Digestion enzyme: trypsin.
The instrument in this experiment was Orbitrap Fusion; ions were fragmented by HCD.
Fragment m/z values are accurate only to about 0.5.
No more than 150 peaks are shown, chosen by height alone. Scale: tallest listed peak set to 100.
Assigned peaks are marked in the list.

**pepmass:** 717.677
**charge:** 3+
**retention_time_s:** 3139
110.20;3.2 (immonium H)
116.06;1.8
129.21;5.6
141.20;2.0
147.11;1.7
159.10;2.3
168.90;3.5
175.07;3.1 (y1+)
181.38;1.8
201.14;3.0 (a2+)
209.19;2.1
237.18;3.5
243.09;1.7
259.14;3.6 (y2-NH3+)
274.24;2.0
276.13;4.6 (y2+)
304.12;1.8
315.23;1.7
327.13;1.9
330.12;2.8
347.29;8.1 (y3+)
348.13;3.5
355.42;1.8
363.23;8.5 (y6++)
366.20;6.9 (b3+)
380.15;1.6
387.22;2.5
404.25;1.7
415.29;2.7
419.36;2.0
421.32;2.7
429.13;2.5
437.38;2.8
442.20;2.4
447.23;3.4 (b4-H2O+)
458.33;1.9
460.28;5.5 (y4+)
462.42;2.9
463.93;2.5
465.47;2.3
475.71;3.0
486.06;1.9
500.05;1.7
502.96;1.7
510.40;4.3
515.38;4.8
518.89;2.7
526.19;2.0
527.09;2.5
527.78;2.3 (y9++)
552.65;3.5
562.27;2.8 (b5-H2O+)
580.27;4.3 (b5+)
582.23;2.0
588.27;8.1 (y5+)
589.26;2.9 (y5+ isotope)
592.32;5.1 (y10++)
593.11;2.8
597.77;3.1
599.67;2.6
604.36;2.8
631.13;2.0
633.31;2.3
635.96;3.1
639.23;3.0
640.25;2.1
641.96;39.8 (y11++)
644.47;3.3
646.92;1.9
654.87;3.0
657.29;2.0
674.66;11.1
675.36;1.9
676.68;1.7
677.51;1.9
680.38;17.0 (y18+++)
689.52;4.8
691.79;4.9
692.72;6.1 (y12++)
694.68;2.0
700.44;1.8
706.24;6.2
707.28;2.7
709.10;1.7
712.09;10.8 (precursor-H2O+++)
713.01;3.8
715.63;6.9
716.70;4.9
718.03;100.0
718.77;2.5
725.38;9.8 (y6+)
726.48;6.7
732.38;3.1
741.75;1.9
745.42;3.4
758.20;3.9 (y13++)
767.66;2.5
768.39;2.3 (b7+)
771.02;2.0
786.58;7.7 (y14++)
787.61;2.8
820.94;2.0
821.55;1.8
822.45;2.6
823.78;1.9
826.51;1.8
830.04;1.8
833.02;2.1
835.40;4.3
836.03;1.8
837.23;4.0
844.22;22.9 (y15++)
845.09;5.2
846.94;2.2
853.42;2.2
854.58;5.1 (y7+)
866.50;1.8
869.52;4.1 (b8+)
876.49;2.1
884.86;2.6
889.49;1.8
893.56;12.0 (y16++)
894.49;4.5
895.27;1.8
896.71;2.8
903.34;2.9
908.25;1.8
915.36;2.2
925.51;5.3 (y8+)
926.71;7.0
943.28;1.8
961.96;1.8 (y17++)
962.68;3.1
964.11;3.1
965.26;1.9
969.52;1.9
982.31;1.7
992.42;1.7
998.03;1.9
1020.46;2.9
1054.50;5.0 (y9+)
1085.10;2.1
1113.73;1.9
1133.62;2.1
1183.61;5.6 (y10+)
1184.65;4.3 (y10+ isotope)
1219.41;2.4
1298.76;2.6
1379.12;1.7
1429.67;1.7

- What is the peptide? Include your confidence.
  IDHVDGMTVEEAEHQIATR
Probability correct: 99%

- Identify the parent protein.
  MaoC family dehydratase (KEC54_21300, A0AAX3WCD1), residues 204 to 222 (other genes whose proteins hold it: 2).

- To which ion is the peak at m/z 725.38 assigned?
  Assignment for m/z 725.38: y6+, i.e. the last 6 residues (HQIATR), charge 1+.

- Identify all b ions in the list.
  b3, b5, b7 and b8.